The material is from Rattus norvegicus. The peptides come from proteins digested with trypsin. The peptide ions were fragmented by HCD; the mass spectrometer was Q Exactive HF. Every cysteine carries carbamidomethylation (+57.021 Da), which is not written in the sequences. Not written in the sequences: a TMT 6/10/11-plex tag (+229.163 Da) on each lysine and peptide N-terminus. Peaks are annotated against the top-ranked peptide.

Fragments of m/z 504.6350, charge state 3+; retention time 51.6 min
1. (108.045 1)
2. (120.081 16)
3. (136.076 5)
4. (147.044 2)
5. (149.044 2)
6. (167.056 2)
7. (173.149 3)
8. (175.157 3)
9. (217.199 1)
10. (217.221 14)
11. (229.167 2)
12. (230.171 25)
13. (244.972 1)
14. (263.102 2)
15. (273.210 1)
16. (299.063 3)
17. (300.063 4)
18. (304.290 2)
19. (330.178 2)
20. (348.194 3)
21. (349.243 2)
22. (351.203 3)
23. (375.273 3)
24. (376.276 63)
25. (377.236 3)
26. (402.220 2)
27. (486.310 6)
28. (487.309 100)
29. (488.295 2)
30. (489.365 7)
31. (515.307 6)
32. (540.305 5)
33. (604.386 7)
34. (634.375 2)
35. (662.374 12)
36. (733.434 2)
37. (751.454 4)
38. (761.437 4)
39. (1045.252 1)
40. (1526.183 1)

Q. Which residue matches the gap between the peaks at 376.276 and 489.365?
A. gap=113.089; residue=leucine or isoleucine (L/I); residue mass=113.084

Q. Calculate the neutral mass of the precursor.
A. The m/z less the proton mass (1.00728), all multiplied by 3, is 1510.883 Da.

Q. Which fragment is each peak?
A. F immonium at 120.081; whole tag at 230.171; FD internal at 263.102; y(1) at 376.276; b(2) at 402.220; a(3) at 487.309; y(2) at 489.365; b(3) at 515.307; y(3) at 604.386; a(4) at 634.375; b(4) at 662.374; y(4)-H2O at 733.434; y(4) at 751.454; b(5) at 761.437

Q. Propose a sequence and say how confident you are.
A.
* GDLFVFDLK, 99%

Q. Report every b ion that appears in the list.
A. b2, b3, b4 and b5.

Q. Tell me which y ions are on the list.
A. y1, y2, y3 and y4.

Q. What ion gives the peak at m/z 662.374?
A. What appears at m/z 662.374 is b(4), namely the first 4 residues (GDLF), charge 1+.

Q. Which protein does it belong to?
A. Beta-mannosidase (Manba, Q4FZV0), residues 812 to 820.